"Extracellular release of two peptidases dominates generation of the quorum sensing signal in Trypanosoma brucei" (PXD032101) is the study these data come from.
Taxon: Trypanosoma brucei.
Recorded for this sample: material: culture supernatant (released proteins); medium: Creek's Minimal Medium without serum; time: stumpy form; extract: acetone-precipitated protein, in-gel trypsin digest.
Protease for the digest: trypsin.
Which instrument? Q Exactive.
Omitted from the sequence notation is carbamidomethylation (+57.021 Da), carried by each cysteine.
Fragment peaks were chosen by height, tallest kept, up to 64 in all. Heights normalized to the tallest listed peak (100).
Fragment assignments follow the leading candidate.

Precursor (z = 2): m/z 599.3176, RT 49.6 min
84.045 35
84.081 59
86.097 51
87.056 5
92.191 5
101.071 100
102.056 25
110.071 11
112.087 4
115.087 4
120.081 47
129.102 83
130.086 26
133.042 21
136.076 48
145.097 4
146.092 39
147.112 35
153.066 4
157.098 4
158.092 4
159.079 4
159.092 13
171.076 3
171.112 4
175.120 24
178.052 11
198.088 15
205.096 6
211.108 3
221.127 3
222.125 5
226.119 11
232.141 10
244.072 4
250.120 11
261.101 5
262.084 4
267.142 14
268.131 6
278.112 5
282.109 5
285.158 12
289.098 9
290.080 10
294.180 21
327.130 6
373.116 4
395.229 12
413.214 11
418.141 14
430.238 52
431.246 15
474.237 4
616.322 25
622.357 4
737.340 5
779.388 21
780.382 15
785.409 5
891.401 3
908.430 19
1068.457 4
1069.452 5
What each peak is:
y1 +K 147.112
y2 +F 294.180
y3 +T 395.229
y5 +NL 622.357
y6 +Y 785.409
b1 +(fo)-K 157.098
b2 +Q 285.158
b3 +Q 413.214
y1-NH3 130.086
b2-H2O 267.142
b2-NH3 268.131
a1 129.102
immonium Q-NH3 84.045
immonium K-NH3 84.081
immonium L/I 86.097
immonium N 87.056
immonium Q 101.071
immonium F 120.081
immonium Y 136.076
Interpretation: (fo)-KQQYNLTFK
ID confidence: 0.60